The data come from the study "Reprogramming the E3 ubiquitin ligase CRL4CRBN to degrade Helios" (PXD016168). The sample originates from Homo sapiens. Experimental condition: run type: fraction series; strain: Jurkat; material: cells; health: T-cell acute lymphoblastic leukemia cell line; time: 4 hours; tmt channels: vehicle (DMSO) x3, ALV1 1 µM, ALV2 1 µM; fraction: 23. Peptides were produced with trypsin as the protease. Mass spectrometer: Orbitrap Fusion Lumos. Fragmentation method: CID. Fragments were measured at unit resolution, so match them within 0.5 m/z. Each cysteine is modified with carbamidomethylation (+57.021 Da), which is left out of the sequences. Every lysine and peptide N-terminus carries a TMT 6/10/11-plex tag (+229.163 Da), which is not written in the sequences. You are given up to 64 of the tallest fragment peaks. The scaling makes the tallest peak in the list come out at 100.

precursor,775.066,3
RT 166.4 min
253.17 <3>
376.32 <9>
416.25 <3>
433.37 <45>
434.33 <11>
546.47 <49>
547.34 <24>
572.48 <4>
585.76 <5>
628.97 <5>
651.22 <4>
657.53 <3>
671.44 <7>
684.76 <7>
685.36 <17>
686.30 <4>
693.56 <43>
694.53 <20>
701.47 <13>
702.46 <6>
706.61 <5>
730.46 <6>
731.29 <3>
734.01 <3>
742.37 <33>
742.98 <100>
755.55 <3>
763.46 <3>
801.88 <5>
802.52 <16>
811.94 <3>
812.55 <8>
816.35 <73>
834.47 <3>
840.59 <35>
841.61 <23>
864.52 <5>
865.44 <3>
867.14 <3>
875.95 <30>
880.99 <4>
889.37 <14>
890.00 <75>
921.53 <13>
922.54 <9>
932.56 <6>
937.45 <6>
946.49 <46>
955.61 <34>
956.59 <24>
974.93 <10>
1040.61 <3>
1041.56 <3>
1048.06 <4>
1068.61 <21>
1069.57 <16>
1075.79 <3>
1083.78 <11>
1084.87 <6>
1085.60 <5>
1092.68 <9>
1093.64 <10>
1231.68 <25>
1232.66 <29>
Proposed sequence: GPSTEYGFYHDFFLGK 99%
PTMs: only the fixed ones | Chemical formula: C106[13C]8H157N21[15N]2O29 | Matched intensity: 54% | Bond coverage: 12 of 15 | Species: Homo sapiens | Observed mass: 2322.176 Da | Stretches of unproven order: G1-T4
Interpreted peaks:
376.32 y1
416.25 y2-17
433.37 y2
434.33 y2+i
546.47 y3
572.48 b4
693.56 y4
694.53 y4+i
701.47 b5
702.46 b5+i
730.46 y10^2
742.37 b11^2
811.94 y11^2
816.35 b12^2
840.59 y5
841.61 y5+i
864.52 b6
865.44 b6+i
889.37 b13^2
921.53 b7
922.54 b7+i
955.61 y6
956.59 y6+i
974.93 b15^2
1068.61 b8
1069.57 b8+i
1092.68 y7
1231.68 b9